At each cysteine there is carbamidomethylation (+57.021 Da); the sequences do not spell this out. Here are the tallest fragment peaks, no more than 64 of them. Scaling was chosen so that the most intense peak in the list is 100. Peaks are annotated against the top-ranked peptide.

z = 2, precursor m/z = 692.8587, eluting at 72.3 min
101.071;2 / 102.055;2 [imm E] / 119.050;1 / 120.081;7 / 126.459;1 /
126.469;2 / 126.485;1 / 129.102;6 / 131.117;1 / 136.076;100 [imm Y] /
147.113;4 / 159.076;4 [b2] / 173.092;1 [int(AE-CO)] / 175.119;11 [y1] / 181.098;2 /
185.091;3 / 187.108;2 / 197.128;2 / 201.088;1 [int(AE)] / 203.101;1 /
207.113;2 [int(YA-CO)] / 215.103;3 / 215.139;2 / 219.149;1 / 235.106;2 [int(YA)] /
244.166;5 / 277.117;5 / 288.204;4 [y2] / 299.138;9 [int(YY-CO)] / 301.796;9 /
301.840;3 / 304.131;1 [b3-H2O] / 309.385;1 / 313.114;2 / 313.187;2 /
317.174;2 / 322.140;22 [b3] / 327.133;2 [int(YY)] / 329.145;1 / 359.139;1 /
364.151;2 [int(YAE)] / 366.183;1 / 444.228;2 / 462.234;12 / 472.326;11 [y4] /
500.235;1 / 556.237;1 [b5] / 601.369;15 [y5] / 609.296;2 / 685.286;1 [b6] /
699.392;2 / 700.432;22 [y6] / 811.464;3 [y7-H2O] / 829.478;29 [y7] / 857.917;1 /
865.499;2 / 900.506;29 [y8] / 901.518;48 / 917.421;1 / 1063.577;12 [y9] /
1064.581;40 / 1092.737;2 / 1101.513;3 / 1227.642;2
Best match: TGYYAEVEALLR
P(correct): 99%
Other contenders: none close
PTMs: none | Elemental formula: C63H97N15O20 | Theoretical neutral mass: 1383.7034 Da | Precursor error: -0.4 ppm | Explained intensity: 60% | Bonds covered: 9 of 11 | Organism: Sordaria macrospora | Observed mass: 1383.703 Da | Order taken from the database: T1-G2, A9-L10

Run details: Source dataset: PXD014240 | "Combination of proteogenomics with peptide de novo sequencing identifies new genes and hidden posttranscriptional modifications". Material from Sordaria macrospora was analysed. The sample: strain: R19027 (wild type); genotype: wild type; genome: PRJNA391581; material: mycelium; time: 7 days; medium: BMM liquid medium; method: trypsin digestion, pH 8. Proteolytic enzyme: trypsin.